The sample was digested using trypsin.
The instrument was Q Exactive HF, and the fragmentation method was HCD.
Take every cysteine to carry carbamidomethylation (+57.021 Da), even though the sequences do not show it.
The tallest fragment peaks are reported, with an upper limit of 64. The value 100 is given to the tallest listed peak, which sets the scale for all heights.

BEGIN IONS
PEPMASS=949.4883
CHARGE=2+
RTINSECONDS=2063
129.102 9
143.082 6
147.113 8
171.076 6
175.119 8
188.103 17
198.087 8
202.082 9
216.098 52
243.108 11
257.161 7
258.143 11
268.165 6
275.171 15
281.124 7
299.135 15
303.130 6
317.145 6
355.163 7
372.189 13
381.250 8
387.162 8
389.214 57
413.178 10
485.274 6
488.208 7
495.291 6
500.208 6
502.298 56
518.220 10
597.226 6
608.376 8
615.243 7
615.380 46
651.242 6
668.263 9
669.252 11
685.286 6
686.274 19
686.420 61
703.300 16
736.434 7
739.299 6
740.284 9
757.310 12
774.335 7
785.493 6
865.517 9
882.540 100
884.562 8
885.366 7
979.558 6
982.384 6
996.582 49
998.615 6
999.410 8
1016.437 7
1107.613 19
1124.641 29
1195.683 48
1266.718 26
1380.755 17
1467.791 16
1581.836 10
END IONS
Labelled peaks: 147.113 (y1 +K); 275.171 (y2 +Q); 389.214 (y3 +N); 502.298 (y4 +L); 615.380 (y5 +L); 686.420 (y6 +A); 785.493 (y7 +V); 882.540 (y8 +P); 996.582 (y9 +N); 1124.641 (y10 +Q); 1195.683 (y11 +A); 1266.718 (y12 +A); 1380.755 (y13 +N); 1467.791 (y14 +S); 1581.836 (y15 +N); 216.098 (b2 +NT); 317.145 (b3 +T); 518.220 (b5 +NS); 703.300 (b7 +NA); 774.335 (b8 +A); 1016.437 (b10 +QN); 129.102 (y1-H2O); 257.161 (y2-H2O); 258.143 (y2-NH3); 372.189 (y3-NH3); 485.274 (y4-NH3); 865.517 (y8-NH3); 979.558 (y9-NH3); 1107.613 (y10-NH3); 198.087 (b2-H2O); 299.135 (b3-H2O); 413.178 (b4-H2O); 500.208 (b5-H2O); 685.286 (b7-H2O); 686.274 (b7-NH3); 757.310 (b8-NH3); 885.366 (b9-NH3); 999.410 (b10-NH3); 188.103 (a2); 143.082 (internal AA); 202.082 (internal NS); 243.108 (internal QN); 268.165 (internal PVA); 303.130 (internal TNS); 381.250 (internal PVAL); 387.162 (internal NSNA); 608.376 (internal PVALLN)
Potential peptides:
- NTTNSNAAQNPVALLNQK | firm, 99%
Mods: none | Calculated monoisotopic mass: 1896.9654 Da | Precursor mass error: -1.7 ppm | Backbone bonds with an ion: 16 of 17